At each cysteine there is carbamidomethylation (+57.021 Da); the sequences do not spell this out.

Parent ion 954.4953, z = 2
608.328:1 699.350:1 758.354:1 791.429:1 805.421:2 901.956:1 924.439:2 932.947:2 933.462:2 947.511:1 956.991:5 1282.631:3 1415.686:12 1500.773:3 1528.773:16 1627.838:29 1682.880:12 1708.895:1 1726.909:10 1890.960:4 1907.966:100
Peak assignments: y5 608.328, b7 758.354, b12 1415.686, b13 +L 1528.773, b14 +V 1627.838, b15 +V 1726.909, b14-H2O 2+ 805.421, b15-H2O 1708.895, a13 1500.773
Possible identities:
1. HPSGHLENK(hib)TIDLVVY - low, 40%
2. another sequence or form - low, 60%
Observed mass: 1906.976 Da

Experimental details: Material from Mus musculus was analysed. Recorded for this sample: material: kidney. Digestion of the proteins employed trypsin. The peptides were measured on timsTOF Pro. Charge deconvolution was applied to those fragments whose charge was readable.